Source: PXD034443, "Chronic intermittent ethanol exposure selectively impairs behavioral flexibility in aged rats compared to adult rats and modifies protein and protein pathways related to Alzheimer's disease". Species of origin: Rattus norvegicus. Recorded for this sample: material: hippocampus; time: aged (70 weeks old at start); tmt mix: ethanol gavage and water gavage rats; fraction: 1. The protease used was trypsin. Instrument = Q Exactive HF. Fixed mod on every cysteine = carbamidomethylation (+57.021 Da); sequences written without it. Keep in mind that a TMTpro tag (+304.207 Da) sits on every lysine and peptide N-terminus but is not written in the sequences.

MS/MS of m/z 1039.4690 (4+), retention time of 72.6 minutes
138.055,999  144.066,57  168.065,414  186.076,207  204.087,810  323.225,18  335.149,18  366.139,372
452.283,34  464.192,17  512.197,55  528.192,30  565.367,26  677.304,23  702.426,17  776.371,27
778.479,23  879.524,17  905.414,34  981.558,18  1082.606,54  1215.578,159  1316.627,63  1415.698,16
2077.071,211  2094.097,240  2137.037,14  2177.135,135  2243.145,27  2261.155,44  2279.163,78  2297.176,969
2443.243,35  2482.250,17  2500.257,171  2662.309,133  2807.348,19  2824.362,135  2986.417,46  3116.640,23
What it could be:
#1 FLNVTPNVEVNVECR plus an N-glycan near 2061 Da; its composition is open	0.90
Observed mass: 4153.847 Da
Peak identities: 335.149 y2, 464.192 y3, 677.304 y5, 776.371 y6, 905.414 y7, 1215.578 y10, 1316.627 y11, 1415.698 y12, 452.283 b1, 565.367 b2, 778.479 b4, 879.524 b5, 138.055 ox HexNAc fragment, 144.066 ox HexNAc fragment, 168.065 ox HexNAc-2H2O, 186.076 ox HexNAc-H2O, 204.087 ox HexNAc, 366.139 ox HexHexNAc, 512.197 ox HexHexNAcFuc, 528.192 ox Hex2HexNAc, 2094.097 Y0, 2297.176 Y1, 2443.243 Y1+Fuc, 2500.257 Y2, 2662.309 Y3, 2824.362 Y4, 2986.417 Y5